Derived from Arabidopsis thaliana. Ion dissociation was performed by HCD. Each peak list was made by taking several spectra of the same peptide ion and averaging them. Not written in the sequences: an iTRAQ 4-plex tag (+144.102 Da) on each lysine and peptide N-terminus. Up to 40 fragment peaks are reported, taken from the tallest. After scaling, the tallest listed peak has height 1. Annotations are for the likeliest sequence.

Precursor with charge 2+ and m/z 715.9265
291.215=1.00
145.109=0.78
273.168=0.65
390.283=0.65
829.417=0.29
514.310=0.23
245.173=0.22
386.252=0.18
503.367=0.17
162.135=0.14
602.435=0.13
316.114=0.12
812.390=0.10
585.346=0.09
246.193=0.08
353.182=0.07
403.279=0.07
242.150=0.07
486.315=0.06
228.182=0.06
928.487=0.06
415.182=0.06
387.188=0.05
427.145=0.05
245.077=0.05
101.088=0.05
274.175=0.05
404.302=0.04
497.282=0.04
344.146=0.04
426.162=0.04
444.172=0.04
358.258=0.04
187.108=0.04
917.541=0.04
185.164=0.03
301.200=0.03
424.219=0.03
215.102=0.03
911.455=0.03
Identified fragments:
intact tag	145.109
internal-DV-CO	187.108
internal-DV	215.102
internal-LQ	242.150
internal-ED	245.077
a1	245.173
b1	273.168
b1+i	274.175
y1	291.215
internal-AED	316.114
internal-EDV	344.146
a2	358.258
b2	386.252
y2	390.283
internal-AEDV	415.182
internal-QAED	444.172
a3	486.315
b3-NH3	497.282
y3	503.367
b3	514.310
b4	585.346
y4	602.435
b6-NH3	812.390
b6	829.417
b7-NH3	911.455
y7	917.541
b7	928.487
Rank 1: QLQAEDVIVK
Assignment confidence: secure, 99%
Other possibilities: none in contention
Mods: only the fixed ones | Formula: C58[13C]6H111N15[15N]2O19 | Monoisotopic mass: 1429.8384 Da | Share of listed intensity explained: 88% | Bond coverage: 8 of 9